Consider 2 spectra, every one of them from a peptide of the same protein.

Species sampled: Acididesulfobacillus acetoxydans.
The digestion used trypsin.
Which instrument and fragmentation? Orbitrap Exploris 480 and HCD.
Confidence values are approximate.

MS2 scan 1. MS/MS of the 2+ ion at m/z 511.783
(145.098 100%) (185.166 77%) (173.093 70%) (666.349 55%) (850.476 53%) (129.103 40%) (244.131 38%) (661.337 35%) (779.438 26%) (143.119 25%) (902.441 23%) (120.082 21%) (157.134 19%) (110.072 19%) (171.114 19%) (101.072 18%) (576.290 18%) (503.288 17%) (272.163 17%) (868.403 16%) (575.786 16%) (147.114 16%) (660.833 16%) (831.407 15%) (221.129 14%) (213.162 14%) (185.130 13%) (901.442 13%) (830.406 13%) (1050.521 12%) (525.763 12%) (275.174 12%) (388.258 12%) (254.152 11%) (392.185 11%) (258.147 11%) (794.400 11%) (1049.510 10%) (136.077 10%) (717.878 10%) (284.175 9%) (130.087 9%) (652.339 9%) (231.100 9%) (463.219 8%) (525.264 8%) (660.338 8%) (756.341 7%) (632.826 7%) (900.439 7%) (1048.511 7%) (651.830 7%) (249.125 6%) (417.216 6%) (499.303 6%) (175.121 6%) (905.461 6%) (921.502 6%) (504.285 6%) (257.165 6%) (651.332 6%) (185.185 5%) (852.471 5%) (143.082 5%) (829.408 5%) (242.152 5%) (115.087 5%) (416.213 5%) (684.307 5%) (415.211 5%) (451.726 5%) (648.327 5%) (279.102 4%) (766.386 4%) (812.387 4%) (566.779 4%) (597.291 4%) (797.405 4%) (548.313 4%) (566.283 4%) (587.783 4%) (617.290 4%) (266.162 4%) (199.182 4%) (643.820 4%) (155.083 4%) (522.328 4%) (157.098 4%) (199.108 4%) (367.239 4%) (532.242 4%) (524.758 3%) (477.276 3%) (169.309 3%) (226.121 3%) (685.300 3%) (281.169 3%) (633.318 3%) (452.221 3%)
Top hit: TAAIYDLQK, probability 0.99
Annotated peaks: immonium Q (101.072), y1-H2O (129.103), y1-NH3 (130.087), immonium Y (136.077), a2 (145.098), y1 (147.114), b2-H2O (155.083), b2 (173.093), b3-H2O (226.121), b3 (244.131), y2-H2O (257.165), y2-NH3 (258.147), y2 (275.174), y3 (388.258), IYD internal (392.185), AIYD internal (463.219), y4 (503.288), b6-H2O (617.290), y5-H2O (648.327), y5 (666.349), y6 (779.438), y7 (850.476), y8 (921.502)

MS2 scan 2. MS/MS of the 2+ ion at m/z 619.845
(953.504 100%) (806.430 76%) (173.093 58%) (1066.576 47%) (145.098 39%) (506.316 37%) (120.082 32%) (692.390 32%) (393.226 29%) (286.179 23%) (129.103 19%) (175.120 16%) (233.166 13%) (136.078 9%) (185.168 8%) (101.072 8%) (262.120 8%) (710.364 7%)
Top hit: TALFNWLFAR, probability 0.99
Annotated peaks: immonium F (120.082), a2 (145.098), b2 (173.093), y1 (175.120), FN internal (262.120), b3 (286.179), y3 (393.226), y4 (506.316), y5 (692.390), y6 (806.430), y7 (953.504), y8 (1066.576)

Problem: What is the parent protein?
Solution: Glutamate--tRNA ligase (gltX, A0A8S0XXG8).

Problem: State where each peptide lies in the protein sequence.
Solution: TALFNWLFAR (23-32), TAAIYDLQK (310-318).

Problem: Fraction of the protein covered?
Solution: Sequence coverage is 4% (19 of 496 residues).